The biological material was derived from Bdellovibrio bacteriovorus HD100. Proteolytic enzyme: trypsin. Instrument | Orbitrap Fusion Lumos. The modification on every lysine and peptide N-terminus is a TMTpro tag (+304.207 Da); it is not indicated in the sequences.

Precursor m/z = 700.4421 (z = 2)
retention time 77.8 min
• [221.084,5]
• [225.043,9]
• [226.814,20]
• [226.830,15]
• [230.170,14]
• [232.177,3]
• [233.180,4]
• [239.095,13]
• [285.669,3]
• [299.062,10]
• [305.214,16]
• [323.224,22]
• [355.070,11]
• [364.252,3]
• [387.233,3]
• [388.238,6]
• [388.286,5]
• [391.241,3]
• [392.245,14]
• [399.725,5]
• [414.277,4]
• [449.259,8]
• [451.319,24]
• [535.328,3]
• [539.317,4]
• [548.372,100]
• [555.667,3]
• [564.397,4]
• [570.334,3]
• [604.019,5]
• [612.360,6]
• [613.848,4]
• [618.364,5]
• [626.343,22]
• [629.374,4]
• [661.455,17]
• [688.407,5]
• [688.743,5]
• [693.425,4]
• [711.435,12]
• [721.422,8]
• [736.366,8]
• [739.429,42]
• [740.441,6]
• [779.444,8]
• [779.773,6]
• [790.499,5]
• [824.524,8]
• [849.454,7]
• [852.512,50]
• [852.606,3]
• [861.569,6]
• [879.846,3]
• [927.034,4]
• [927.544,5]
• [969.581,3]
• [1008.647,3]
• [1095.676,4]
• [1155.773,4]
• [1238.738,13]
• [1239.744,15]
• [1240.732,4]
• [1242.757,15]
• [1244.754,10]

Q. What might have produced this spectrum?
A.
1. SFSLLPK | 99%

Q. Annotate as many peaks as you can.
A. 305.214 (intact tag) | 364.252 (a1) | 392.245 (b1) | 451.319 (y1) | 539.317 (b2) | 548.372 (y2) | 626.343 (b3) | 661.455 (y3) | 711.435 (a4) | 721.422 (b4-H2O) | 739.429 (b4) | 852.512 (b5) | 861.569 (y5) | 1008.647 (y6)